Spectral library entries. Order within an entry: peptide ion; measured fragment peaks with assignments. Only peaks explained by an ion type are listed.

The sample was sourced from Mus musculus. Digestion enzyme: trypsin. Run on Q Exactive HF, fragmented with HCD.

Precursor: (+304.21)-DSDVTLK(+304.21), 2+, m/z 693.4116
(305.214, 30) (intact tag)
(392.246, 5) (a1)
(420.241, 41) (b1)
(451.320, 73) (y1)
(507.274, 7) (b2)
(564.405, 27) (y2)
(622.301, 100) (b3)
(665.452, 26) (y3)
(721.369, 36) (b4)
(764.521, 23) (y4)
(804.406, 20) (b5-18)
(822.417, 30) (b5)
(879.552, 4) (y5)
(917.491, 13) (b6-18)
(935.501, 12) (b6)
(966.578, 11) (y6)
Probability correct: 99%

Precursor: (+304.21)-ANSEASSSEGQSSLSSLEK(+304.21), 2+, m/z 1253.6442
(305.215, 53) (intact tag)
(348.256, 26) (a1)
(376.252, 44) (b1)
(451.320, 100) (y1)
(490.295, 35) (b2)
(562.352, 10) (y2-18)
(577.327, 23) (b3)
(580.362, 48) (y2)
(678.375, 19) (a4)
(693.446, 19) (y3)
(706.370, 69) (b4)
(777.405, 34) (b5)
(780.478, 19) (y4)
(836.443, 12) (a6)
(846.429, 13) (b6-18)
(864.435, 15) (b6)
(867.512, 29) (y5)
(933.460, 10) (b7-18)
(951.472, 12) (b7)
(980.594, 11) (y6)
(1067.629, 11) (y7)
(1154.654, 11) (y8)
(1167.544, 16) (b9)
(1339.738, 12) (y10)
(1352.622, 14) (b11)
Probability correct: 99%

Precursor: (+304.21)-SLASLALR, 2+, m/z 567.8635
(157.109, 4) (y1-18)
(158.093, 28) (y1-17)
(175.119, 100) (y1)
(254.150, 10) (internal LAS-18)
(271.177, 20) (y2-17)
(272.161, 10) (internal LAS)
(288.203, 9) (y2)
(305.214, 13) (intact tag)
(342.214, 11) (y3-17)
(343.198, 4) (internal ASLA)
(359.240, 7) (y3)
(364.252, 6) (a1)
(392.247, 17) (b1)
(472.325, 5) (y4)
(505.331, 19) (b2)
(559.357, 9) (y5)
(576.368, 25) (b3)
(630.393, 9) (y6)
(635.404, 4) (a4)
(645.390, 34) (b4-18)
(663.400, 52) (b4)
(743.479, 10) (y7)
(748.489, 8) (a5)
(758.475, 17) (b5-18)
(776.485, 26) (b5)
(847.522, 23) (b6)
Probability correct: 99%

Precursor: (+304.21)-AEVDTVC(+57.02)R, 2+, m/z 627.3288
(157.109, 4) (y1-18)
(158.093, 11) (y1-17)
(175.119, 51) (y1)
(217.082, 3) (internal DT)
(260.107, 3) (internal VC(+57.02))
(305.215, 10) (intact tag)
(318.123, 30) (y2-17)
(335.149, 7) (y2)
(348.257, 8) (a1)
(376.252, 11) (b1)
(417.192, 3) (y3-17)
(434.219, 6) (y3)
(477.299, 4) (a2)
(505.295, 19) (b2)
(517.256, 4) (y4-18)
(535.266, 100) (y4)
(604.364, 9) (b3)
(633.267, 4) (y5-17)
(650.293, 4) (y5)
(719.391, 27) (b4)
(749.362, 17) (y6)
(802.426, 8) (b5-18)
(820.438, 11) (b5)
(878.404, 4) (y7)
(901.494, 3) (b6-18)
Probability correct: 99%